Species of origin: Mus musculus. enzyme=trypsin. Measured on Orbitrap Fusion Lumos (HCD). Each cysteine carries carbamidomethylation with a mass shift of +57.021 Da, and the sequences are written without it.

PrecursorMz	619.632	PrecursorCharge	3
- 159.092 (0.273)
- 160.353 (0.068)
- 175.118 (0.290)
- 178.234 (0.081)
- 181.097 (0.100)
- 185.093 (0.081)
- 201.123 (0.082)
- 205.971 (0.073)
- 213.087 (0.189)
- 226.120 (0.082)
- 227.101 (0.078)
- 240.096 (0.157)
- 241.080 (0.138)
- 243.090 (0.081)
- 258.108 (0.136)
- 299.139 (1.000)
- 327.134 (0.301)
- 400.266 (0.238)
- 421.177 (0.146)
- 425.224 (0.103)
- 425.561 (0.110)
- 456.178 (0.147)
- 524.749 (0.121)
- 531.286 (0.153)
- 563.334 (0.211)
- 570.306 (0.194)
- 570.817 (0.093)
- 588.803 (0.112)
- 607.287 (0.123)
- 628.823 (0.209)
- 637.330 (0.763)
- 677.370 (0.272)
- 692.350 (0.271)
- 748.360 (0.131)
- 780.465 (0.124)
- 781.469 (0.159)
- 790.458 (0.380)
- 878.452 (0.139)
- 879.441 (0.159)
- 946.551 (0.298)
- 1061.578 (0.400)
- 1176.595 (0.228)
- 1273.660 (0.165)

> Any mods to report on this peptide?
Yes. Modification(s): deamidation on N7.

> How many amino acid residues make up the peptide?
It contains 15 residues.

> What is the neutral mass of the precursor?
1855.874 Da, the result of (m/z minus 1.00728) times 3.

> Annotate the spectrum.
mz,ion
175.12,y1 +R
400.27,y3 +PK
563.33,y4 +Y
677.37,y5 +N
790.46,y6 +L
946.55,y8 +GV
1061.58,y9 +N(deam)
531.29,y9^2+
1176.60,y10 +D
588.80,y10^2+
1273.66,y11 +P
637.33,y11^2+
327.13,b2 +YY
456.18,b3 +E
628.82,y11-17^2+
692.35,y12-18^2+
299.14,a2
185.09,int(PD-28)
213.09,int(PD)
226.12,int(QP)
240.10,int(EQ-18)
258.11,int(EQ)

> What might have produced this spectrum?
{"YYEQPDN(deam)GVLNYPKR": "confident"}

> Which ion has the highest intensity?
The peak at m/z 299.139 is the ion a2, which here means the first 2 residues (YY), charge 1+, minus CO.

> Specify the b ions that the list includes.
b2 and b3.

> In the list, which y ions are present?
y1, y3, y4, y5, y6, y8, y9, y10 and y11.